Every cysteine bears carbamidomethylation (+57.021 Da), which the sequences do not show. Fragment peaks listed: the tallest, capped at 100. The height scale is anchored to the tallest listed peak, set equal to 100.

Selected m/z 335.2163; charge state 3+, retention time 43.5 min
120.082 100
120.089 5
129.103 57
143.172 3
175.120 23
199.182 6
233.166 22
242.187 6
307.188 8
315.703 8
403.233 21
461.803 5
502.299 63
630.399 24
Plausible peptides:
  FILKVLDR: confident, 99%
Modifications: none
Molecular formula: C48H82N12O11
Calculated mass: 1002.6226 Da
Precursor error: +4.4 ppm
Matched intensity: 78%
Cleavages seen: 4 of 7
Taxon: Homo sapiens
Measured neutral mass: 1002.627 Da
Peaks accounted for: 175.120: y1 | 403.233: y3 | 502.299: y4 | 630.399: y5 | 315.703: y5++ | 307.188: y5-NH3++ | 233.166: a2 | 242.187: int. LK | 120.082: imm(F)

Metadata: The sample was taken from Homo sapiens. The digest was prepared with trypsin. The technique used to fragment the peptides was HCD.